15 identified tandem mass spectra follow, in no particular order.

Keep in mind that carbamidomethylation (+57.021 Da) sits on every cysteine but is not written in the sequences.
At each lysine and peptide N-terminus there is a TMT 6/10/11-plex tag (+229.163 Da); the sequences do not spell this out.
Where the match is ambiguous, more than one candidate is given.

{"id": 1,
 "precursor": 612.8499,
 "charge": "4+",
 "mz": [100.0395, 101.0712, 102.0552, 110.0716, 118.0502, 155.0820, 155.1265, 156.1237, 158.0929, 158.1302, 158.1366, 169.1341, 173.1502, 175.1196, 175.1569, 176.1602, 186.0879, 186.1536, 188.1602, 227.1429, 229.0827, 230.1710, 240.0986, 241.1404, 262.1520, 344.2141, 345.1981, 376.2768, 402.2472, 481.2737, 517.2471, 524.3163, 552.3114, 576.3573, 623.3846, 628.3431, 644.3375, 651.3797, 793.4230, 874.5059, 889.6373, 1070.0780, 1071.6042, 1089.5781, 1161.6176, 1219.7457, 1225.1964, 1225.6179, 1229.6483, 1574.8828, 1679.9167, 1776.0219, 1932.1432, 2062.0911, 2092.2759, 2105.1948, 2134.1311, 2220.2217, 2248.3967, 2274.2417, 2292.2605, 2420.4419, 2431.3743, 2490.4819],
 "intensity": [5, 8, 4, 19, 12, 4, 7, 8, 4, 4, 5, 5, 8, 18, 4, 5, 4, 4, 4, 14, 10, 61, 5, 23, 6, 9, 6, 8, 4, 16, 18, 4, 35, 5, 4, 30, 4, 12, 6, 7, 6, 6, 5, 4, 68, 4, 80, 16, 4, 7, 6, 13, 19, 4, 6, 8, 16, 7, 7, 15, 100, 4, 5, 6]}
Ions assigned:
mz,ion
376.2768,y1
576.3573,y3
1219.7457,y7
1574.8828,y10
1932.1432,y11
345.1981,b1
517.2471,b3
874.5059,b4
1229.6483,b7
101.0712,immonium Q
102.0552,immonium E
230.1710,whole tag
Matches:
#1 DGDKPEETQGKAEK, 90%
Order taken from the database: G2-D3, P5-E7, T8-K11, A12-E13

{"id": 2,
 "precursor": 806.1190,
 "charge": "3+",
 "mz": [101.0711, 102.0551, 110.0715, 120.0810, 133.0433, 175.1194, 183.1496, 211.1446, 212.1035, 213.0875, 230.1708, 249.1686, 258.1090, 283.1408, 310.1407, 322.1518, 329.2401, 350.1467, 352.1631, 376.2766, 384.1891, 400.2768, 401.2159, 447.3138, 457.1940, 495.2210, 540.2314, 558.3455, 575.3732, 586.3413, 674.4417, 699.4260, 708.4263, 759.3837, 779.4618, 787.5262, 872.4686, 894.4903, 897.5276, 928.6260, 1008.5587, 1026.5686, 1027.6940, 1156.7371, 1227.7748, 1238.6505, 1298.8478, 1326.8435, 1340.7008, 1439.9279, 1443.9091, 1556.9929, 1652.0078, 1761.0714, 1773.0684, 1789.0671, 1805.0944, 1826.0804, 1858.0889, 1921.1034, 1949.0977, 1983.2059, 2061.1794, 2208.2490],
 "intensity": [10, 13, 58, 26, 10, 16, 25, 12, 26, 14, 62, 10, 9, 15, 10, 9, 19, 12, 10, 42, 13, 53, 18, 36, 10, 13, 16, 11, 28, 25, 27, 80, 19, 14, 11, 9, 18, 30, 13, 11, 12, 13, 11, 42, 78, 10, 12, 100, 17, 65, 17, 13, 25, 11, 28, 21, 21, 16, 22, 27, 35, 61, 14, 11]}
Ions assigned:
mz,ion
376.2766,y1
447.3138,y2
575.3732,y3
674.4417,y4
787.5262,y5
586.3413,b3
699.4260,b4
897.5276,b6
1026.5686,b7
1008.5587,b7-H2O
1238.6505,b9-H2O
558.3455,a3
457.1940,internal PTEE
101.0711,immonium Q
102.0551,immonium E
230.1708,whole tag
Matches:
#1 INELPTEETEIMIVQAK, 99%
Order taken from the database: I1-E3, P5-T6, E8-M12

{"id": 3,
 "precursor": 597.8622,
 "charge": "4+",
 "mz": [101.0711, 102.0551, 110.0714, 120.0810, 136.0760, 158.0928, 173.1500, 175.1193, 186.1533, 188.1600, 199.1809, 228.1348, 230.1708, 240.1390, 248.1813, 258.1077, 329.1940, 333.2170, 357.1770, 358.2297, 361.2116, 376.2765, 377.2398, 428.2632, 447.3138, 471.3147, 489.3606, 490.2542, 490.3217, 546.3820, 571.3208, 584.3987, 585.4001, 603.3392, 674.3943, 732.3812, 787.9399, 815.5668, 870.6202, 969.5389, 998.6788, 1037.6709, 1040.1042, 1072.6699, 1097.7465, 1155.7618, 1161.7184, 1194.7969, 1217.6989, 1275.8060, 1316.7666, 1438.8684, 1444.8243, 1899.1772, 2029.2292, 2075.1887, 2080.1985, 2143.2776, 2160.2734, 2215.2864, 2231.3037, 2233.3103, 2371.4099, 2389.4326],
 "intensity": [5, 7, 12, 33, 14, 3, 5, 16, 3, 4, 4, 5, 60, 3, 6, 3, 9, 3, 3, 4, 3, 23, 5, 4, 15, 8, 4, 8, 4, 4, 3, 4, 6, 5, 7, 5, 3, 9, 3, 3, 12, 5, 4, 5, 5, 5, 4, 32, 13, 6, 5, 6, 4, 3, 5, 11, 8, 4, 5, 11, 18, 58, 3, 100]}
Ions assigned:
mz,ion
175.1193,y1
815.5668,y5
1072.6699,y7
358.2297,y7^3+
1899.1772,y12
361.2116,b1
490.2542,b2
603.3392,b3
732.3812,b4
1217.6989,b6
1316.7666,b7
1444.8243,b8
2143.2776,b12
158.0928,y1-NH3
585.4001,y3-H2O
333.2170,a1
101.0711,immonium Q
102.0551,immonium E
230.1708,whole tag
Matches:
#1 MELEQKVQEVLKAR, 90%
Order taken from the database: Q5-K6, V10-K12

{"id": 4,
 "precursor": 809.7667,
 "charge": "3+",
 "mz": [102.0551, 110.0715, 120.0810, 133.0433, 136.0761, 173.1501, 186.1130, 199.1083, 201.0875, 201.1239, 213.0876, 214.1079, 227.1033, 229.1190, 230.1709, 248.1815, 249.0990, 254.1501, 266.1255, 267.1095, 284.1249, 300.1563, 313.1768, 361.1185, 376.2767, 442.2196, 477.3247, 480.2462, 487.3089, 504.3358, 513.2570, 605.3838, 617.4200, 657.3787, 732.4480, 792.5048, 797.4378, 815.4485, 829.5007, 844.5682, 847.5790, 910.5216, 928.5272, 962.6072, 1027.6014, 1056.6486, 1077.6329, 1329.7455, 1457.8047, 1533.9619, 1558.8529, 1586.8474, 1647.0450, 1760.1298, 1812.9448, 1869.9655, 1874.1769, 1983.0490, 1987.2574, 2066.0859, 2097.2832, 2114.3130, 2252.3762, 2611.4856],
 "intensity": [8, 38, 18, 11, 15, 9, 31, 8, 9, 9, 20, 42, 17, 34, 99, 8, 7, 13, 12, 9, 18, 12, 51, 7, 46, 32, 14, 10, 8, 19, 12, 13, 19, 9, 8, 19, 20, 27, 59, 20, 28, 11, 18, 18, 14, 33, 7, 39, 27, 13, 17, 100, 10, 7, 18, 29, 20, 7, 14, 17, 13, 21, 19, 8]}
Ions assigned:
mz,ion
376.2767,y1
477.3247,y2
605.3838,y4
657.3787,b4
815.4485,b6
928.5272,b7
1027.6014,b8
797.4378,b6-H2O
910.5216,b7-H2O
136.0761,immonium Y
230.1709,whole tag
Matches:
#1 AIQDGTIVLMGTYDDGATK, 90%
Order taken from the database: A1-D4, G5-T6, L9-D15, G16-A17

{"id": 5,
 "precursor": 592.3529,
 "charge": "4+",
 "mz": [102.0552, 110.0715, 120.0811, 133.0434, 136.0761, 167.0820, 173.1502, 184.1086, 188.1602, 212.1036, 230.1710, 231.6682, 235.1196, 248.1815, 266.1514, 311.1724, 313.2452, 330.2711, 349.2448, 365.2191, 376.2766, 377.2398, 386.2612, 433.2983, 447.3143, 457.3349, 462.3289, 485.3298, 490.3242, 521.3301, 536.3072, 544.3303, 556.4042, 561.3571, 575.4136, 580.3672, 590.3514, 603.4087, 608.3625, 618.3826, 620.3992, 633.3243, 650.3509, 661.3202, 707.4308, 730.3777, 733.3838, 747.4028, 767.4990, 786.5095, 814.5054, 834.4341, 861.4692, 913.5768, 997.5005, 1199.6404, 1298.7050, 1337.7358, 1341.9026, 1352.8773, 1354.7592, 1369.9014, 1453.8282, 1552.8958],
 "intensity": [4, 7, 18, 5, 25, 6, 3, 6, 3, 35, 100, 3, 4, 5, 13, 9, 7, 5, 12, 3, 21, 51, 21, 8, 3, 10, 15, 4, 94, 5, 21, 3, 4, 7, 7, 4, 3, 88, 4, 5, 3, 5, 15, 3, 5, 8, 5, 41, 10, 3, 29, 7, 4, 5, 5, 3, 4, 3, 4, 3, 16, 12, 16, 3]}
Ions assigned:
mz,ion
376.2766,y1
536.3072,y2
650.3509,y3
747.4028,y4
834.4341,y5
997.5005,y6
1354.7592,y7
1453.8282,y8
1552.8958,y9
377.2398,b1
490.3242,b2
603.4087,b3
814.5054,b5
913.5768,b6
1369.9014,b8
633.3243,y3-NH3
730.3777,y4-NH3
1337.7358,y7-NH3
1352.8773,b8-NH3
349.2448,a1
462.3289,a2
575.4136,a3
786.5095,a5
1341.9026,a8
184.1086,internal PN-CO
212.1036,internal PN
311.1724,internal PNV
457.3349,internal VK
521.3301,internal KY
556.4042,internal VVK
590.3514,internal KYS-H2O
608.3625,internal KYS
620.3992,internal VKY
707.4308,internal VKYS
767.4990,internal PNVVK
120.0811,immonium F
133.0434,immonium C(cam)
136.0761,immonium Y
230.1710,whole tag
Matches:
#1 FIIPNVVKYSPNCK, 99%
Order taken from the database: P4-N5

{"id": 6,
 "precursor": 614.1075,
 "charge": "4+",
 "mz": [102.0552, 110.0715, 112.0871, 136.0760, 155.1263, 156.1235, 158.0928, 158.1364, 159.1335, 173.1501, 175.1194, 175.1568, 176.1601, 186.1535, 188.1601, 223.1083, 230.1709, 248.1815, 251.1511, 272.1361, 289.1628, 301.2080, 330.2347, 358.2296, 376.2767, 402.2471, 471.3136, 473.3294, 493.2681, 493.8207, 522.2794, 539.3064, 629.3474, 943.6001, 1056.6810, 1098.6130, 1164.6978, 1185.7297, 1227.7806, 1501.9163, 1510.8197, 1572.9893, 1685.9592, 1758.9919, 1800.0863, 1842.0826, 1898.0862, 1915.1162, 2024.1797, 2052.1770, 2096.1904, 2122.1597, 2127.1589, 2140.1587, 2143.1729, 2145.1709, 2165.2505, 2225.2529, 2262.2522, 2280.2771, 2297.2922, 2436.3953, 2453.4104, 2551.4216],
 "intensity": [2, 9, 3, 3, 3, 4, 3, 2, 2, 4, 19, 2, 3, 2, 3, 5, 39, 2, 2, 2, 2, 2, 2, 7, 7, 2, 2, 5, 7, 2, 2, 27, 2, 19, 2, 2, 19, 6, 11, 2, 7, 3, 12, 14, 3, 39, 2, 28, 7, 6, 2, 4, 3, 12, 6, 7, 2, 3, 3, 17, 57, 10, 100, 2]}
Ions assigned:
mz,ion
175.1194,y1
289.1628,y2
402.2471,y3
539.3064,y4
1510.8197,y10
2096.1904,y13
358.2296,b1
471.3136,b2
943.6001,b4
1056.6810,b5
1185.7297,b6
1800.0863,b9
1915.1162,b10
2052.1770,b11
2165.2505,b12
158.0928,y1-NH3
272.1361,y2-NH3
522.2794,y4-NH3
1898.0862,b10-NH3
330.2347,a1
2024.1797,a11
2453.4104,parent
102.0552,immonium E
110.0715,immonium H
112.0871,immonium R-NH3
230.1709,whole tag
Matches:
#1 QIKDLEQEKDHLNR, 99%
Order taken from the database: K3-D4, Q7-K9

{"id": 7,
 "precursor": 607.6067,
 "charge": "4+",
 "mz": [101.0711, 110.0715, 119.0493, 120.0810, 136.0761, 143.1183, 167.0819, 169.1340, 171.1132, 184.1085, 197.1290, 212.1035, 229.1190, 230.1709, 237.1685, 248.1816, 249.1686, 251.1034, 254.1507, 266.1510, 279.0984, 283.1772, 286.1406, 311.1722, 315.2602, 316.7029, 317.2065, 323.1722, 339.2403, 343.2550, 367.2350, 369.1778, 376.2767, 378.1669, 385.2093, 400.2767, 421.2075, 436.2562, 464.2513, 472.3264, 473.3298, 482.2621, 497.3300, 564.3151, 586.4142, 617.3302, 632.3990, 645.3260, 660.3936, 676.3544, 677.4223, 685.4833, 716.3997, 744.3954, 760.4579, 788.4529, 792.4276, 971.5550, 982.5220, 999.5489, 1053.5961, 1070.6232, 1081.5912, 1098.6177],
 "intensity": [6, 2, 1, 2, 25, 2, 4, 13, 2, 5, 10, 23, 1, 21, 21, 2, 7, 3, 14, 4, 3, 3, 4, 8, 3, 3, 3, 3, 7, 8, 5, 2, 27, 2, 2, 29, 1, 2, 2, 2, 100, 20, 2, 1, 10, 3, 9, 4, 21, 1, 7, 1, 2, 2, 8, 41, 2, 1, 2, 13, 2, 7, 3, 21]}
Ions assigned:
mz,ion
376.2767,y1
473.3298,y2
237.1685,y2^2+
586.4142,y3
685.4833,y4
343.2550,b1
400.2767,b2
497.3300,b3
660.3936,b4
788.4529,b5
999.5489,b7
1098.6177,b8
982.5220,b7-NH3
1081.5912,b8-NH3
315.2602,a1
632.3990,a4
760.4579,a5
971.5550,a7
1070.6232,a8
143.1183,internal GI-CO
169.1340,internal VP-CO
171.1132,internal GI
184.1085,internal PN-CO
197.1290,internal VP
212.1035,internal PN
229.1190,internal ID
251.1034,internal DY-CO
254.1507,internal PVG
279.0984,internal DY
286.1406,internal GID
311.1722,internal PNV
367.2350,internal PVGI
378.1669,internal DYV
385.2093,internal VGID
482.2621,internal PVGID
564.3151,internal PNVPVG
645.3260,internal PVGIDY
101.0711,immonium Q
136.0761,immonium Y
230.1709,whole tag
Matches:
#1 IGPYQPNVPVGIDYVIPK, 99%
Order taken from the database: P6-N7, P9-Y14

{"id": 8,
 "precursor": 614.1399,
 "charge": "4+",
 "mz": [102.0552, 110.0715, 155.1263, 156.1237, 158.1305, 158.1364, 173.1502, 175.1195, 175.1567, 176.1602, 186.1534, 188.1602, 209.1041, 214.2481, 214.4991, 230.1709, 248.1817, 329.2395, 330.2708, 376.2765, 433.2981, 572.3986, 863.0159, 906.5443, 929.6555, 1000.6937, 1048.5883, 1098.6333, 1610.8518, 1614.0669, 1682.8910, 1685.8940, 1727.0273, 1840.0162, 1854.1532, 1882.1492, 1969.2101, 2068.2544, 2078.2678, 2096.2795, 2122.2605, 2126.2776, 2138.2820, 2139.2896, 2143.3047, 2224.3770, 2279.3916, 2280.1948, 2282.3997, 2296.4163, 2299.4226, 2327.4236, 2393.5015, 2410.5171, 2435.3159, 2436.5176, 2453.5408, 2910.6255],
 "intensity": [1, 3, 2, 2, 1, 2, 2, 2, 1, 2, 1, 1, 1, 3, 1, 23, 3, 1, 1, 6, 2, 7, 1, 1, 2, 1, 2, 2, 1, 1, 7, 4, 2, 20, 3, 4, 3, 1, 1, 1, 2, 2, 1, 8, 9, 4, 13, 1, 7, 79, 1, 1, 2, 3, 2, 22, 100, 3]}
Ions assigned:
mz,ion
376.2765,y1
572.3986,y3
929.6555,y4
1000.6937,y5
1614.0669,y8
1969.2101,y11
329.2395,b1
1882.1492,b10
2078.2678,b12
1854.1532,y10-H2O
2453.5408,parent
102.0552,immonium E
230.1709,whole tag
Matches:
#1 VRPEEKQQAKPVK, 90%
Order taken from the database: P3-E5, K6-Q8, P11-V12

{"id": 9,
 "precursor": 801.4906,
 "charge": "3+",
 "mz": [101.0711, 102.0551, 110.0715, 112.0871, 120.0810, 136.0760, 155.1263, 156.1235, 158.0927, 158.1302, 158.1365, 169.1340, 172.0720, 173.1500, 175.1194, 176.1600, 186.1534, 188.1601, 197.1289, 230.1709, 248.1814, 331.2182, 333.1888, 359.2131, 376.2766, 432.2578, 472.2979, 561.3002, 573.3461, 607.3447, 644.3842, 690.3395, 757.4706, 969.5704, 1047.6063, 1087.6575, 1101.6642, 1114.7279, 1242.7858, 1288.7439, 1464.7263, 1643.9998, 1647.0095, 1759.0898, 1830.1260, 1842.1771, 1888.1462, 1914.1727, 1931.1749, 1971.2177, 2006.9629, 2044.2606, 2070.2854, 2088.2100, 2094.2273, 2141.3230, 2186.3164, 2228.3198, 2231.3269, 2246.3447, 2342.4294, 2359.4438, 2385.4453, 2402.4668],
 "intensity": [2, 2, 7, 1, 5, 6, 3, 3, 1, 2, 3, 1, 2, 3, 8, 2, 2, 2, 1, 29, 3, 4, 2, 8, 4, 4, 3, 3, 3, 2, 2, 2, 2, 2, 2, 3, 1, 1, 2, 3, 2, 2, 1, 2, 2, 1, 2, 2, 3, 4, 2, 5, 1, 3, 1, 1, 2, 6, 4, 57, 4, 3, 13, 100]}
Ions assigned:
mz,ion
175.1194,y1
333.1888,y3
432.2578,y4
561.3002,y5
690.3395,y6
1047.6063,y7
1288.7439,y10
1759.0898,y12
1830.1260,y13
1931.1749,y14
2044.2606,y15
359.2131,b1
472.2979,b2
573.3461,b3
644.3842,b4
757.4706,b5
1114.7279,b6
1242.7858,b8
1842.1771,b11
1971.2177,b12
2070.2854,b13
2141.3230,b14
158.0927,y1-NH3
331.2182,a1
2402.4668,parent
102.0551,immonium E
112.0871,immonium R-NH3
230.1709,whole tag
Matches:
#1 ELTALKGALKEEVASR, 99%
Order taken from the database: G7-A8

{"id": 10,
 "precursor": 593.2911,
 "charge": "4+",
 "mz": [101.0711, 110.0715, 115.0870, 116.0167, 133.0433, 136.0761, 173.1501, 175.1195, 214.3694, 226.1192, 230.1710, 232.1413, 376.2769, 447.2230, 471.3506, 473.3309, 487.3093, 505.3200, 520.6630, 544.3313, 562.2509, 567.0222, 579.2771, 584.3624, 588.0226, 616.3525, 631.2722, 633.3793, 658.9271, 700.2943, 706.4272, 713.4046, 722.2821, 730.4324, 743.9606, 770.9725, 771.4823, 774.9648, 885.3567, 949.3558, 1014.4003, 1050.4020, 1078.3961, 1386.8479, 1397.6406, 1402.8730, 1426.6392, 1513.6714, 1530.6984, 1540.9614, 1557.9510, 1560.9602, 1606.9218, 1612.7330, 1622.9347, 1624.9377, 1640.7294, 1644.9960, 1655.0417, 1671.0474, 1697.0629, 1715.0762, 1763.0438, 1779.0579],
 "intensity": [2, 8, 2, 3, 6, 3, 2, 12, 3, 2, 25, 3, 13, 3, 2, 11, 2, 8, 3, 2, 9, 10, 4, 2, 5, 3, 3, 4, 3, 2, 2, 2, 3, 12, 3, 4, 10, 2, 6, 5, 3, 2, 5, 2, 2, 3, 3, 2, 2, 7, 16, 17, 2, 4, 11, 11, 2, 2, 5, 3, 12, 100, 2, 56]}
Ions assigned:
mz,ion
376.2769,y1
505.3200,y2
633.3793,y3
730.4324,y4
447.2230,b2
562.2509,b3
722.2821,b4
1640.7294,b10
487.3093,y2-H2O
616.3525,y3-NH3
713.4046,y4-NH3
1612.7330,a10
101.0711,immonium Q
133.0433,immonium C(cam)
230.1710,whole tag
Matches:
#1 GCDCCGEKSQPQEK, 90%
Order taken from the database: G1-C2, C5-Q10

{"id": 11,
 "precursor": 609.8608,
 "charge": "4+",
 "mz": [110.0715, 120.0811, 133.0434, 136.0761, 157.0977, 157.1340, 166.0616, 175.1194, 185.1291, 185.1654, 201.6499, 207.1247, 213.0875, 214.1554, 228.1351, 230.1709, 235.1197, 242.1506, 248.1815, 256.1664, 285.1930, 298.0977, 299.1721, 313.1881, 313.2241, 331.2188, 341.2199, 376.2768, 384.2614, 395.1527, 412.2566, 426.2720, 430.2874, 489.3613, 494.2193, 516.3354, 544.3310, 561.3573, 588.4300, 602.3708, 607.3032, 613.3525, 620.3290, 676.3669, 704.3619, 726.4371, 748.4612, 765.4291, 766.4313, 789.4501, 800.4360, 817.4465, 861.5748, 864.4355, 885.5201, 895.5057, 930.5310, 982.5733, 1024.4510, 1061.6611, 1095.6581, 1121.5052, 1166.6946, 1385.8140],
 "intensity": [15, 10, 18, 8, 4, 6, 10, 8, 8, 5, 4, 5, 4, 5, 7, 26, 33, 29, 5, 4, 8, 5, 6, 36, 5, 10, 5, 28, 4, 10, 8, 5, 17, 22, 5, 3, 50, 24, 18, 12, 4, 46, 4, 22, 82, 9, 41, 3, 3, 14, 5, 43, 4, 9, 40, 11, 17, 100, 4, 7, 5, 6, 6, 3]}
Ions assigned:
mz,ion
376.2768,y1
489.3613,y2
588.4300,y3
748.4612,y4
885.5201,y5
982.5733,y6
1095.6581,y7
1166.6946,y8
331.2188,b1
430.2874,b2
544.3310,b3
704.3619,b4
817.4465,b5
930.5310,b6
516.3354,a3
676.3669,a4
789.4501,a5
157.0977,internal VG
157.1340,internal AI-CO
185.1291,internal AI
207.1247,internal PH-CO
228.1351,internal VGA
235.1197,internal PH
242.1506,internal GAI
256.1664,internal AIA
298.0977,internal HC
313.1881,internal GAIA
341.2199,internal LVGA
395.1527,internal PHC
494.2193,internal PHCV
607.3032,internal PHCVL
110.0715,immonium H
133.0434,immonium C(cam)
230.1709,whole tag
Matches:
#1 TVNCLLVGAIAIPHCVLK, 99%
Order taken from the database: V7-I10

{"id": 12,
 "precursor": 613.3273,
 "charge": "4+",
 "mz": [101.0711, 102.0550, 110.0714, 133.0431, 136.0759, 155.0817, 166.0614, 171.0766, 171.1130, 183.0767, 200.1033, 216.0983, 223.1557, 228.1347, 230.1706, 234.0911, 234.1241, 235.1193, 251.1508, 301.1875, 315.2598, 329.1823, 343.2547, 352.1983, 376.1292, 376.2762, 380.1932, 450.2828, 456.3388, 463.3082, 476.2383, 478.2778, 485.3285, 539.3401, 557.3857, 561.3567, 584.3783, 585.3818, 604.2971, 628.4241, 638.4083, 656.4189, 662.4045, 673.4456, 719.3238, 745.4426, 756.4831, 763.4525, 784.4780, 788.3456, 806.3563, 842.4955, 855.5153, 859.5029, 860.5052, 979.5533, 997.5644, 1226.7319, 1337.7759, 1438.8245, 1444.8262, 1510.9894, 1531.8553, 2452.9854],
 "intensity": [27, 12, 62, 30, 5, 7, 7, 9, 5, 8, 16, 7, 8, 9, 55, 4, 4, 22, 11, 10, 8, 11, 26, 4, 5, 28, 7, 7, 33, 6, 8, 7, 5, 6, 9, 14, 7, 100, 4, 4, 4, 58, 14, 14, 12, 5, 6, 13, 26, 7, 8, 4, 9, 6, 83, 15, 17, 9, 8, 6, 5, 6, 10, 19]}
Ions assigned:
mz,ion
376.2762,y1
539.3401,y2
1444.8262,y8
1531.8553,y9
476.2383,b2
604.2971,b3
719.3238,b4
806.3563,b5
788.3456,b5-H2O
101.0711,immonium Q
133.0431,immonium C(cam)
136.0759,immonium Y
230.1706,whole tag
Matches:
#1 MDQDSLSSSLKTCYK, 90%
Order taken from the database: M1-D2, S8-C13

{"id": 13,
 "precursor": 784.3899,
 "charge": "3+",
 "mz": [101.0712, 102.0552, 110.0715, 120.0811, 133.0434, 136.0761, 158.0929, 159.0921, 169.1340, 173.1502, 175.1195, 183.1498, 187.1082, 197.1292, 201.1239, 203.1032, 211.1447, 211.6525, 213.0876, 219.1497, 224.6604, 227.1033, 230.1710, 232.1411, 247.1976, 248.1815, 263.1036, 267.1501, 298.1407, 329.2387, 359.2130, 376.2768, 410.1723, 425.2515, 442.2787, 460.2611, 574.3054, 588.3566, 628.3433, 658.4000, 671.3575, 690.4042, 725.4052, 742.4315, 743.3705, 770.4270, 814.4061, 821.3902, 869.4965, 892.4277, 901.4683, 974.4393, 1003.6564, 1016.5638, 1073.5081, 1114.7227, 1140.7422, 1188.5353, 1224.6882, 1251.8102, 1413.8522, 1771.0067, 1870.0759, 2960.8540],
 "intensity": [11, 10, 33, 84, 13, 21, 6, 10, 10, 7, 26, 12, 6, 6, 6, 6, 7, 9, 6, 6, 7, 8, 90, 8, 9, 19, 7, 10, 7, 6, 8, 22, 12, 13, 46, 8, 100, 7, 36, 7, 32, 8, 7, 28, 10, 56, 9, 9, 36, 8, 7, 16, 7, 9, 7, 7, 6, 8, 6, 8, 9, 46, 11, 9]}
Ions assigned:
mz,ion
175.1195,y1
232.1411,y2
442.2787,y4
628.3433,y6
743.3705,y7
814.4061,y8
974.4393,y9
1073.5081,y10
1188.5353,y11
359.2130,b1
460.2611,b2
574.3054,b3
671.3575,b4
770.4270,b5
869.4965,b6
1016.5638,b7
158.0929,y1-NH3
425.2515,y4-NH3
742.4315,a5
169.1340,internal PV-CO
183.1498,internal PL-CO
197.1292,internal PV
211.1447,internal PL
227.1033,internal EP
263.1036,internal FD
410.1723,internal FFD
102.0552,immonium E
120.0811,immonium F
133.0434,immonium C(cam)
230.1710,whole tag
Matches:
#1 ETNPVVFFDVCADGEPLGR, 99%
Order taken from the database: G14-E15, P16-L17

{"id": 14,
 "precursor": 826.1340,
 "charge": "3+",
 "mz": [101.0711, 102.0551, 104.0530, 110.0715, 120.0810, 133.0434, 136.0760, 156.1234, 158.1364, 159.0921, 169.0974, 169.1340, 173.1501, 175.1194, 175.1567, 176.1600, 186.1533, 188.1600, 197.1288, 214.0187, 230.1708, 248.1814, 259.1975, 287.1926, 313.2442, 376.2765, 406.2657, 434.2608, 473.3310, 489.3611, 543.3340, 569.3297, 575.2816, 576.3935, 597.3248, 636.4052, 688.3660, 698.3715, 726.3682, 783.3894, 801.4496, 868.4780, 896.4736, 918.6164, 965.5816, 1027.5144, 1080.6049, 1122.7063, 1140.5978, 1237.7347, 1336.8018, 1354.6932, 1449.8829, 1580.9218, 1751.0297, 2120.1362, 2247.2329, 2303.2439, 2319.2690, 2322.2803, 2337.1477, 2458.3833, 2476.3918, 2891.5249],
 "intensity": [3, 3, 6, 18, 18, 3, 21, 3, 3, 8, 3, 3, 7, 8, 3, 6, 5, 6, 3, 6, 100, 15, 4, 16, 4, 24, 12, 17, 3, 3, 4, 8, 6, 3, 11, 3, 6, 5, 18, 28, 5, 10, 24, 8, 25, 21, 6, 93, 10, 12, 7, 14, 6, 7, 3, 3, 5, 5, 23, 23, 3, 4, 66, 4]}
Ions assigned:
mz,ion
376.2765,y1
918.6164,y4
1122.7063,y6
1237.7347,y7
1336.8018,y8
1449.8829,y9
1580.9218,y10
1751.0297,y12
287.1926,b1
434.2608,b2
597.3248,b3
726.3682,b4
783.3894,b5
896.4736,b6
1027.5144,b7
1140.5978,b8
1354.6932,b10
259.1975,a1
406.2657,a2
569.3297,a3
698.3715,a4
868.4780,a6
2476.3918,parent
101.0711,immonium Q
102.0551,immonium E
104.0530,immonium M
120.0810,immonium F
136.0760,immonium Y
230.1708,whole tag
Matches:
#1 GFYEGIMLVDGFKGQK, 99%
Order taken from the database: G11-F12, K13-Q15

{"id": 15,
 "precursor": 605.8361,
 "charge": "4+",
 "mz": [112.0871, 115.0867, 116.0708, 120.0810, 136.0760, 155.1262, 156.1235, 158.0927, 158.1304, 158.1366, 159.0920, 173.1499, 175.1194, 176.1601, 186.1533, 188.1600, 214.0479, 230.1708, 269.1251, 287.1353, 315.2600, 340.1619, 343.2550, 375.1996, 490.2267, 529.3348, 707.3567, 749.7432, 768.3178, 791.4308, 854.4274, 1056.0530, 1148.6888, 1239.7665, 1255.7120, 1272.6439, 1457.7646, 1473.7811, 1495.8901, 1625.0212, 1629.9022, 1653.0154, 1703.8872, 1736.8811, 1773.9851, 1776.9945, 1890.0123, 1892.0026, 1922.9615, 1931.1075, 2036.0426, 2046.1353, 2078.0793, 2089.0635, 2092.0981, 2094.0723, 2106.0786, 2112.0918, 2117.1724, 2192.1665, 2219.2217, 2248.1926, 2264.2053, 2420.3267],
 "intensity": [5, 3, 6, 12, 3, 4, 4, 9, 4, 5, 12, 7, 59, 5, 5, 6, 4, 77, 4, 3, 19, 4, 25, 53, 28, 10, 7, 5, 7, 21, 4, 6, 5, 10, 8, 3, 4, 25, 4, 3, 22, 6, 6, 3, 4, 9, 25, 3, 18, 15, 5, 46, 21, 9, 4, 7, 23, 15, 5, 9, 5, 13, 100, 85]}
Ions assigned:
mz,ion
175.1194,y1
375.1996,y3
490.2267,y4
768.3178,y6
1272.6439,y8
1629.9022,y9
1892.0026,y11
2078.0793,y12
343.2550,b1
529.3348,b2
791.4308,b4
1148.6888,b5
1653.0154,b7
1931.1075,b9
2046.1353,b10
2117.1724,b11
158.0927,y1-NH3
287.1353,y2-NH3
315.2600,a1
1625.0212,a7
2420.3267,parent
112.0871,immonium R-NH3
120.0810,immonium F
136.0760,immonium Y
159.0920,immonium W
230.1708,whole tag
Matches:
#1 IWFDKFKYDDAER, 99%
Order taken from the database: F3-D4, F6-K7, Y8-D9

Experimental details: Sample from Homo sapiens. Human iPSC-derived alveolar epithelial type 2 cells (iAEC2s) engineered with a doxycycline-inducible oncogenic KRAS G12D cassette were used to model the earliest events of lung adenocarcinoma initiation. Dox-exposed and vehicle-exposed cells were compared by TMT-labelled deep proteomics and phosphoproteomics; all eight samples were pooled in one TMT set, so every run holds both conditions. The sample was digested using trypsin. The instrument was Q Exactive HF-X. Processing: isotope clusters collapsed and converted to charge 1; other peaks left as measured.